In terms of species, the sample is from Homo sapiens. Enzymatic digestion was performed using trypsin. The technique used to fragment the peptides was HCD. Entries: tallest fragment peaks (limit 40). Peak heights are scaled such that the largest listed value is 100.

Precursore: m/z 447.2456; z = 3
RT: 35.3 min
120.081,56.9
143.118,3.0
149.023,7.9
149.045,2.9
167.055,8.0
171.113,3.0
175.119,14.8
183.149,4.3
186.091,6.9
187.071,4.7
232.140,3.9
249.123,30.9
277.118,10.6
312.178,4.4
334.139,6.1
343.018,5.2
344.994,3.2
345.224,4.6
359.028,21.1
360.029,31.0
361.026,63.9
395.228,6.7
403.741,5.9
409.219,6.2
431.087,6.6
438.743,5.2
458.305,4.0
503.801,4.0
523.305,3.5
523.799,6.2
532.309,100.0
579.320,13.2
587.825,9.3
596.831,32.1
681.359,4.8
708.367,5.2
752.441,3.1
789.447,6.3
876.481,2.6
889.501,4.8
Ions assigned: 120.081 = Imm-F, 143.118 = int GL-CO, 171.113 = int GL, 175.119 = y_1, 187.071 = int EG, 249.123 = a_2, 277.118 = b_2, 312.178 = y_2, 334.139 = b_3, 395.228 = y_6-NH3++, 403.741 = y_6++, 438.743 = y_7-NH3++, 503.801 = y_8++, 523.305 = y_9-H2O++, 523.799 = y_9-NH3++, 532.309 = y_9++, 587.825 = y_10-H2O++, 596.831 = y_10++, 789.447 = y_6-NH3, 876.481 = y_7-NH3
Putative peptide: FEGLSPLQRHR, 0.99
Modifications: none | Elemental formula: C59H94N20O16 | Precursor mass error: -0.5 ppm | Share of listed intensity explained: 60% | Precursor neutral mass: 1338.715 Da | Order taken from the database: L4-S5, P6-R9